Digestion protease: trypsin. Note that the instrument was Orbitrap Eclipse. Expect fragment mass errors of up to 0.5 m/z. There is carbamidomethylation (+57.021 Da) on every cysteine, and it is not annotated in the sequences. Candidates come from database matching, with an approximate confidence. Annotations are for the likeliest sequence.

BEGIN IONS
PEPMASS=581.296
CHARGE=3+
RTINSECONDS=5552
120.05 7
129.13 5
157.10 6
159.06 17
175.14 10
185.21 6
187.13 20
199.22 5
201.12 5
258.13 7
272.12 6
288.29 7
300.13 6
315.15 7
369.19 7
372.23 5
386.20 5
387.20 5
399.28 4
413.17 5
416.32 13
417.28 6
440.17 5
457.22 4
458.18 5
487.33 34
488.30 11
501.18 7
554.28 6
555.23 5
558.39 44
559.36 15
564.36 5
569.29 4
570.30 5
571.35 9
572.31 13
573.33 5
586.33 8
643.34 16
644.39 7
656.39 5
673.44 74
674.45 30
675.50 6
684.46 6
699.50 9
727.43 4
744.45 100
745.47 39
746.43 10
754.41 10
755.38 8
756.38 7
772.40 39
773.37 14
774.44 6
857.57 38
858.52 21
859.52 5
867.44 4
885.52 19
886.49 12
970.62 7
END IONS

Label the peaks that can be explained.
175.14 [y1] | 288.29 [y2] | 416.32 [y3] | 487.33 [y4] | 558.39 [y5] | 673.44 [y6] | 744.45 [y7] | 857.57 [y8] | 970.62 [y9] | 586.33 [y11 2+] | 187.13 [b2] | 315.15 [b3] | 372.23 [b4] | 501.18 [b5] | 572.31 [b6] | 643.34 [b7] | 772.40 [b8] | 885.52 [b9] | 399.28 [y3-NH3] | 656.39 [y6-NH3] | 727.43 [y7-NH3] | 554.28 [b6-H2O] | 754.41 [b8-H2O] | 867.44 [b9-H2O] | 159.06 [a2] | 488.30 [y4 isotope] | 559.36 [y5 isotope] | 573.33 [b6 isotope] | 644.39 [b7 isotope] | 674.45 [y6 isotope] | 745.47 [y7 isotope] | 773.37 [b8 isotope] | 858.52 [y8 isotope] | 886.49 [b9 isotope]

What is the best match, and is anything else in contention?
DAQGEAAEILADAAQLR
Conf.: 99%